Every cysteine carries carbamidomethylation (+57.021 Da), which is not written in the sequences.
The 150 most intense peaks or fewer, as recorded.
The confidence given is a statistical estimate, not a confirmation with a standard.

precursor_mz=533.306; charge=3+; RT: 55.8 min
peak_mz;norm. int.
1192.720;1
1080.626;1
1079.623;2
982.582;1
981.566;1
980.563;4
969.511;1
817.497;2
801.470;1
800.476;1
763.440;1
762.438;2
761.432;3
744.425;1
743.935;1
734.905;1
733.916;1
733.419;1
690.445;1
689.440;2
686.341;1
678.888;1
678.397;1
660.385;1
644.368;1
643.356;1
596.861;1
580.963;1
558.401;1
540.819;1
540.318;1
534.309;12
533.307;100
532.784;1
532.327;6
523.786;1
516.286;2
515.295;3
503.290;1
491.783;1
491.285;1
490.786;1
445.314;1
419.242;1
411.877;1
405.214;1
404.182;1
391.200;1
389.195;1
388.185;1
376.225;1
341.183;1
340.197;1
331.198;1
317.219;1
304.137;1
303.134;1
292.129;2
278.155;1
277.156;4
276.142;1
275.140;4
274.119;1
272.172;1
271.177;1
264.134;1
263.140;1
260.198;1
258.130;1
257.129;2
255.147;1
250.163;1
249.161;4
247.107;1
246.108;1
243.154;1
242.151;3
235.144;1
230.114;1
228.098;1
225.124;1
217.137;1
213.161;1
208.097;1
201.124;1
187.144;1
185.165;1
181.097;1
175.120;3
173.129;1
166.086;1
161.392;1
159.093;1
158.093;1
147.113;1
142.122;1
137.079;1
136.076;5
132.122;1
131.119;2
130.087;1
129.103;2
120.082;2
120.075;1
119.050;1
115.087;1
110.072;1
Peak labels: 147.113: y(1); 260.198: y(2); 317.219: y(3); 445.314: y(4); 558.401: y(5); 689.440: y(6); 817.497: y(7); 980.563: y(8); 490.786: y(8)²⁺; 1079.623: y(9); 540.318: y(9)²⁺; 1192.720: y(10); 596.861: y(10)²⁺; 678.397: y(11)²⁺; 242.151: b(2); 405.214: b(3); 129.103: y(1)-H2O; 130.087: y(1)-NH3; 800.476: y(7)-NH3; 733.916: y(12)-NH3²⁺; 225.124: b(2)-NH3; 388.185: b(3)-NH3; 376.225: int. YLV; 391.200: int. VYQ; 136.076: Y immonium; 137.079: Y immonium M+1; 243.154: b(2) M+1; 491.285: y(8)²⁺ M+1; 491.783: y(8)²⁺ M+2; 540.819: y(9)²⁺ M+1; 690.445: y(6) M+1; 981.566: y(8) M+1; 1080.626: y(9) M+1
Best candidate: IQYLVYQMLKGLK at M+1 (0.90)
Matched intensity: 18%; Cleavages seen: 11 of 12; Protein match: Mitogen-activated protein kinase 13 (MAPK13, O15264); Residues: 127-139

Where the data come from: Species: Homo sapiens. Proteolytic enzyme: trypsin. Fragmentation type: HCD.